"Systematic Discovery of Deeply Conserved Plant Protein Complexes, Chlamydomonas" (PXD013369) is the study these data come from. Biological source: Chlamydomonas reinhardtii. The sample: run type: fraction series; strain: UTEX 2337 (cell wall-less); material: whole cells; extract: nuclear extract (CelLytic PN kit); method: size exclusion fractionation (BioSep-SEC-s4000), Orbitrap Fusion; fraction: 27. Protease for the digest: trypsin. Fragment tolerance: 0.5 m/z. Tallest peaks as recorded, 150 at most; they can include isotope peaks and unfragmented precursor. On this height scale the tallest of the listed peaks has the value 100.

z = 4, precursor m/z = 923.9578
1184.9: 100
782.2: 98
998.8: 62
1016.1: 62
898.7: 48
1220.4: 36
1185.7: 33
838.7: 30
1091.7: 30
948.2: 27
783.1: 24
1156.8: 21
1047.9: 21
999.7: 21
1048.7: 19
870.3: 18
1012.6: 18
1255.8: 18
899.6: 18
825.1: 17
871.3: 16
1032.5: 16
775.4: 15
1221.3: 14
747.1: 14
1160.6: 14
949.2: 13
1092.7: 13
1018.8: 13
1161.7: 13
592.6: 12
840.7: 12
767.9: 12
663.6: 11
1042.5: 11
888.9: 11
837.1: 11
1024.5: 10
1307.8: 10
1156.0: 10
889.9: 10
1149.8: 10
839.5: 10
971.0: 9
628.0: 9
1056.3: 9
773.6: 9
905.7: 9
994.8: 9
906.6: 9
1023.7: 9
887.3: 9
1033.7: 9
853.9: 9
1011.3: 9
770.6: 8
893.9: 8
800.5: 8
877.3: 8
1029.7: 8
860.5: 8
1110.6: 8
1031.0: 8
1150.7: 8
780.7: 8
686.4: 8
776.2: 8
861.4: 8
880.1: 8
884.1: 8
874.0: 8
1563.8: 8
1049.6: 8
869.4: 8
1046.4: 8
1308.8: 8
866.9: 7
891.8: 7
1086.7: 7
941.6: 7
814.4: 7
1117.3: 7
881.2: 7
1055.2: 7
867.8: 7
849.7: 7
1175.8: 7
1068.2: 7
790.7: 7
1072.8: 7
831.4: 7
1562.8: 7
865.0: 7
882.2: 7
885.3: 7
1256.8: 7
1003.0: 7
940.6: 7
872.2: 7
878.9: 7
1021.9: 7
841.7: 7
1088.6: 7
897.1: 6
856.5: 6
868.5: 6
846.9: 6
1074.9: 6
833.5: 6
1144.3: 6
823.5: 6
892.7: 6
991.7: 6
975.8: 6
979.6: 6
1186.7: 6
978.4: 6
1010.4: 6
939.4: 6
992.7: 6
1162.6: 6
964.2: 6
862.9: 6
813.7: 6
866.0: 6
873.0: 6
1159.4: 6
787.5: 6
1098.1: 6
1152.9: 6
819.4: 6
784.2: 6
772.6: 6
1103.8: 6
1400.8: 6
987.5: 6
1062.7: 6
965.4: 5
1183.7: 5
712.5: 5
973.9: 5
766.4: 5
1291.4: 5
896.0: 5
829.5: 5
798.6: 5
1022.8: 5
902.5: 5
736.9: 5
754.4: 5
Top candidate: LDVNGAAAATNGGAAAGESVTVFVGNLSWSASEDDIKK [high]
Molecular formula: C158H250N44O58; Share of listed intensity explained: 21%; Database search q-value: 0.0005
Peaks accounted for: 747.1 y6, 775.4 y14++, 998.8 y18++, 1047.9 y19++, 1091.7 y20++, 1156.0 y21++, 1184.9 y22++, 1220.4 y23++, 1255.8 y24++, 887.3 y8-H2O, 898.7 y16++ or y27+++